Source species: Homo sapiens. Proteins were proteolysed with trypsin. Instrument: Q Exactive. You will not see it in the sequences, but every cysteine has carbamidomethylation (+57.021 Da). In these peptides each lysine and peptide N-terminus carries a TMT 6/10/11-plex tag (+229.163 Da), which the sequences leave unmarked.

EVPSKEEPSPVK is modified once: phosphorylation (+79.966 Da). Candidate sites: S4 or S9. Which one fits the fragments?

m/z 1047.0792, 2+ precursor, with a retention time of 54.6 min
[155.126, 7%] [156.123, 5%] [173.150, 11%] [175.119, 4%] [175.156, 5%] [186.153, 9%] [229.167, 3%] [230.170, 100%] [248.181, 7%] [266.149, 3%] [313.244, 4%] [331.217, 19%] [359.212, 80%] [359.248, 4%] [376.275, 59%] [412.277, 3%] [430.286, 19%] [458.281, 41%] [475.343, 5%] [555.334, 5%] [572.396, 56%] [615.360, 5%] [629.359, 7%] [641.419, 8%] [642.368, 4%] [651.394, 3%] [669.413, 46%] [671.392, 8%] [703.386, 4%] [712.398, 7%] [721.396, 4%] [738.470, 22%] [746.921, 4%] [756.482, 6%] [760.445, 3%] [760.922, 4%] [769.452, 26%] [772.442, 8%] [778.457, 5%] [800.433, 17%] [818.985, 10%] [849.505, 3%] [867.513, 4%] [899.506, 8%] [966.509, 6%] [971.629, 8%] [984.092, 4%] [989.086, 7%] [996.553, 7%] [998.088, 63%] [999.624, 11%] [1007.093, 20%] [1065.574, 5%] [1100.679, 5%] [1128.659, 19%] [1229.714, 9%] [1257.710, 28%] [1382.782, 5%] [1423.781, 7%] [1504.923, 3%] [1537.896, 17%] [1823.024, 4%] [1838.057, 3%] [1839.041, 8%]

S9 accounts for b5 at 999.624, b6 at 1128.659 and b7 at 1257.710, which S4 cannot do. The modification resides on S9; written in full, EVPSKEEPS[Phospho]PVK.

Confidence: confident
Identified fragments: 230.17 cleaved tag | 331.22 a1 | 359.21 b1 | 359.25 y1-NH3 | 376.28 y1 | 430.29 a2 | 458.28 b2 | 475.34 y2 | 555.33 b3 | 572.40 y3 | 629.36 b7^2 | 641.42 y4-H3PO4 | 642.37 b4 | 671.39 int PSKE | 703.39 int SKEE | 712.40 b9-H3PO4^2 | 738.47 y5-H3PO4 | 760.92 b10-H3PO4^2 | 769.45 y10-H3PO4^2 | 800.43 int PSKEE | 818.99 y11-H3PO4^2 | 867.51 y6-H3PO4 | 971.63 a5 | 996.55 y7-H3PO4 | 998.09 prec-H3PO4^2 | 999.62 b5 | 1128.66 b6 | 1229.71 a7 | 1257.71 b7 | 1423.78 b9-H3PO4 | 1537.90 y10-H3PO4